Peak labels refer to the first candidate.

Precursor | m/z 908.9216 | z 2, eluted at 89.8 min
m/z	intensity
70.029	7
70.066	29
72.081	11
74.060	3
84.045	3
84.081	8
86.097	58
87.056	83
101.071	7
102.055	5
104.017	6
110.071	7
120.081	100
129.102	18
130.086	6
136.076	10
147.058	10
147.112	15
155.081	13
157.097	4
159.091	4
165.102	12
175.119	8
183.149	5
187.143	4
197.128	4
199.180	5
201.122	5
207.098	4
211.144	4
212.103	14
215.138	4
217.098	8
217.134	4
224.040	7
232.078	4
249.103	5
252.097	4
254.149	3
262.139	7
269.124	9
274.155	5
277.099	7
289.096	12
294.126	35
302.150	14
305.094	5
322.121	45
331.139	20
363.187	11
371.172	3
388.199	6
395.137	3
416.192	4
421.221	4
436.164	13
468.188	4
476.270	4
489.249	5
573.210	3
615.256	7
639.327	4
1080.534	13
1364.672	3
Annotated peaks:
P immonium 70.066
T immonium 74.060
K-17 immonium 84.081
L/I immonium 86.097
N immonium 87.056
F immonium 120.081
y1-18 129.102
y1-17 130.086
Y immonium 136.076
y1 147.112
internal PG 155.081
internal PI-28 183.149
internal IT-28 187.143
internal IT-18 197.128
internal PI 211.144
internal NP 212.103
internal IT 215.138
y2 262.139
internal NPG 269.124
internal C[Propionamide]N 289.096
a2 294.126
internal PGF 302.150
b2 322.121
y3 363.187
internal GC[Propionamide]Y 395.137
internal NPGF 416.192
b3 436.164
y4 476.270
b5-17 573.210
y5 639.327
y9 1080.534
Hits:
* FC[Propionamide]NPGFPIGC[Propionamide]YITDK | high
PTMs: propionamide on C2 and propionamide on C10
Molecular formula: C83H121N19O23S2
Precursor mass error: -2.1 ppm
Explained intensity: 74%
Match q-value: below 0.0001
Source protein: Transmembrane 9 superfamily member 2 (TM9SF2, Q99805)
Position in protein: 173-187
Neutral mass: 1815.829 Da

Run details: The origin of the sample is Homo sapiens. SH-SY5Y pellets lysed in urea/thiourea/C7BzO, reduced (TCEP), acrylamide-alkylated, trypsin digested, C18 cleaned; pooled digest reacted with tyrosinase (borate, ascorbate, hydroxylamine, 30 °C 4 h), 3 kDa filtered; nanoLC C18 140 min, Q Exactive Plus DDA top12. Recorded for this sample: strain: SH-SY5Y; material: cell lysate tryptic digest (pooled, untreated cells); treatment: none (unconverted control digest); dose: none. The digestion used trypsin.